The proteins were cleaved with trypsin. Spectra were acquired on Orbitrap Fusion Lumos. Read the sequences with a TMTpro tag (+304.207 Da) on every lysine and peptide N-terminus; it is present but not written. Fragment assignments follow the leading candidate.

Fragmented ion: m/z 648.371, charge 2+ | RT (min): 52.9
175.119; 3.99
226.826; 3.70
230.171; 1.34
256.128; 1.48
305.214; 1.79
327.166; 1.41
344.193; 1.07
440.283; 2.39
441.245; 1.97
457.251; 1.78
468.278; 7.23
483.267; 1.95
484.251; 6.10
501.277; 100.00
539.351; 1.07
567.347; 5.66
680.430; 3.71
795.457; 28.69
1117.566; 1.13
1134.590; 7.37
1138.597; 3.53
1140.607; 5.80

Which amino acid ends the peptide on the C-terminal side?
R, arginine.

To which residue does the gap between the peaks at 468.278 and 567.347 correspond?
For a gap of 99.069, the match is valine (V), with residue mass 99.068.

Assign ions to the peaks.
y1 (175.119), y5 (501.277), b1 (468.278), b2 (567.347), b3 (680.430), b4 (795.457), y5-H2O (483.267), y5-NH3 (484.251), a1 (440.283), a2 (539.351), int PGT (256.128), int PGTA (327.166), whole tag (305.214)

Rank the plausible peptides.
#1 YVIDPGTAR [fairly confident]

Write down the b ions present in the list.
b1, b2, b3 and b4.

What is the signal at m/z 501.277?
The peak at m/z 501.277 is the ion y5, which here means the last 5 residues (PGTAR), charge 1+.